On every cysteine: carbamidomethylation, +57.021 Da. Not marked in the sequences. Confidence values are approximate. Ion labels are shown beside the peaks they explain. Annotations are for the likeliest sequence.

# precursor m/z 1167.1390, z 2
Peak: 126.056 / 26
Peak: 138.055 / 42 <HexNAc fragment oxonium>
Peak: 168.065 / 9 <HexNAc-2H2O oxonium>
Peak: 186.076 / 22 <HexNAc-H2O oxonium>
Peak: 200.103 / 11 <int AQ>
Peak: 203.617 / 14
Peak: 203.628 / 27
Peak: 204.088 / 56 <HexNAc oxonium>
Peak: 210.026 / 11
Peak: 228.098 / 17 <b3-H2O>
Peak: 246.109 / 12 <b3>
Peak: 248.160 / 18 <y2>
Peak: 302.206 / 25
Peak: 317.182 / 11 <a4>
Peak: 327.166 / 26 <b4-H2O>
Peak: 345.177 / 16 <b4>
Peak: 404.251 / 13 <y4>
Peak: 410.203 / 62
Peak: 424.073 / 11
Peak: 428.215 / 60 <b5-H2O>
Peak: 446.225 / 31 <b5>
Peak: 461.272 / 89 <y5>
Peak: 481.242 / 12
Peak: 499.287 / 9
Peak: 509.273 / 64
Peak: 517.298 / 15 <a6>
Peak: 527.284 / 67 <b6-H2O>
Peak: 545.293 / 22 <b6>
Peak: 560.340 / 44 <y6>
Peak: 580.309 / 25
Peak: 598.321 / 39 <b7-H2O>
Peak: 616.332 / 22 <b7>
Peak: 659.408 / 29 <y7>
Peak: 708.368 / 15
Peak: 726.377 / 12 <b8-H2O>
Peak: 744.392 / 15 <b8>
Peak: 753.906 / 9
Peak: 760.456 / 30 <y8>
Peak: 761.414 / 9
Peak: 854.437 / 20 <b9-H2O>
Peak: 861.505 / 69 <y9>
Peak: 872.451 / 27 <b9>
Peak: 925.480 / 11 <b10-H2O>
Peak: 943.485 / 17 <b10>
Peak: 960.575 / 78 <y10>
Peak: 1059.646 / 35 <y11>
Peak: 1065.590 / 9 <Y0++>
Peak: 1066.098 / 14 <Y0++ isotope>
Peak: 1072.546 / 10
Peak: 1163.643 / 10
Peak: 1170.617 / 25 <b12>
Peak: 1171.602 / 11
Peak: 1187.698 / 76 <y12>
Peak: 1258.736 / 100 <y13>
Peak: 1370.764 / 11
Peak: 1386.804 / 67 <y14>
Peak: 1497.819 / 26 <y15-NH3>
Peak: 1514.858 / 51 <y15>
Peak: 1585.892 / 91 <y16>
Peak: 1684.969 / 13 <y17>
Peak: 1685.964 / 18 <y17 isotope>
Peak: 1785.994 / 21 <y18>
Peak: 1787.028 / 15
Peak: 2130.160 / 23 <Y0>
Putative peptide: SGTVTVAQQAQVVTTVVGGVTK, carrying O-linked sugar of composition HexNAc1 (+203.079 Da) at an undetermined site, 90%
Measured neutral mass: 2332.263 Da

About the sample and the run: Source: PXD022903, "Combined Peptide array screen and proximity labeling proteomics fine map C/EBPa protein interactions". Biological source: Homo sapiens. Experimental condition: strain: NB4; material: cells; extract: neutravidin pulldown of biotinylated proteins; method: BioID, label-free DDA, Q Exactive HF-X. Protein digestion was performed with trypsin. Fragment ions were generated by HCD.